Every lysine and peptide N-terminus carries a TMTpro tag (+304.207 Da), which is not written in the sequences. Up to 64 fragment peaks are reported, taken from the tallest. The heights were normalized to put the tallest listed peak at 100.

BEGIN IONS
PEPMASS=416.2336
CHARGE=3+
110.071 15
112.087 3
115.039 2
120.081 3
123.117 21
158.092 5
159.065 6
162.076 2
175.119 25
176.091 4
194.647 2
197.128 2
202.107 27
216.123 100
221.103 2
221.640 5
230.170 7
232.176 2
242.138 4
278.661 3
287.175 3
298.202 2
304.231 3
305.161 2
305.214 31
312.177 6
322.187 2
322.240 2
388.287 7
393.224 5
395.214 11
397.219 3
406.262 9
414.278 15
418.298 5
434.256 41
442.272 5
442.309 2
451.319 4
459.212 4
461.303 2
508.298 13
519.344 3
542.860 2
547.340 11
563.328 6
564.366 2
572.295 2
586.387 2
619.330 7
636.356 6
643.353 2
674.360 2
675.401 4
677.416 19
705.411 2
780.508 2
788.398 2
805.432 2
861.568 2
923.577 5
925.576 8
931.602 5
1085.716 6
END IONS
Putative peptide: EIQLM(+15.99)HR
Posterior probability: 0.85
Other possibilities: HNQGLAFR (prob. 0.05)
The evidence is split between these peptides.
Modified residues: oxidation on M5 | Elemental formula: C47[13C]7H92N14[15N]2O15S | Calculated monoisotopic mass: 1245.6824 Da | Precursor mass error: -2.8 ppm | Backbone bonds with an ion: 6 of 6 | Protein's organism: Mus musculus
Explained peaks (first sequence):
imm(H)	110.07
imm(R-NH3)	112.09
y(1)-NH3	158.09
y(1)	175.12
whole tag	305.21
y(2)	312.18
y(3)-CH4SO	395.21
a(1)	406.26
b(1)	434.26
y(3)	459.21
y(4)-CH4SO	508.30
a(2)	519.34
b(2)	547.34
y(4)	572.30
y(5)-CH4SO	636.36
b(3)	675.40

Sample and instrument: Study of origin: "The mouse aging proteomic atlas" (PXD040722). Source species: Mus musculus. Experimental condition: strain: C57BL/6J; genotype: wild type; mixed in run: ages 6, 15, 24 and 30 months. Protease for the digest: trypsin. MS instrument: Orbitrap Fusion Lumos.